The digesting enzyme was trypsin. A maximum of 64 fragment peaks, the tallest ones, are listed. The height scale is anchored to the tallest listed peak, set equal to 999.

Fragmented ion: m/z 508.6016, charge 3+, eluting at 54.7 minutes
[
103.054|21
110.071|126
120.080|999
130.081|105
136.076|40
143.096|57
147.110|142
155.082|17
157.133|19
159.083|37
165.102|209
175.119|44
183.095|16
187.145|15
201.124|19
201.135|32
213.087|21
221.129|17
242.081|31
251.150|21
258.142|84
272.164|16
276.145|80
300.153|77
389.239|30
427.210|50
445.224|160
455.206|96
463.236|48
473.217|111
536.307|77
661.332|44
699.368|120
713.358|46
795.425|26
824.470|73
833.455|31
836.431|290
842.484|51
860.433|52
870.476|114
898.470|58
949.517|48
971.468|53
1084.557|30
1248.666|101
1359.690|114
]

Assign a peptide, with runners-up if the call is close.
FQADLIHYFIEK
Confidence: 0.99

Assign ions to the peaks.
110.071 imm. H, 120.080 imm. F, 136.076 imm. Y, 251.150 int. IH, 258.142 y2-H2O+, 300.153 int. ADL, 389.239 y3+, 536.307 y4+, 699.368 y5+, 836.431 y6+, 949.517 y7+, 971.468 b8-NH3+, 1359.690 b11-H2O+

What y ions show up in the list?
y3, y4, y5, y6 and y7.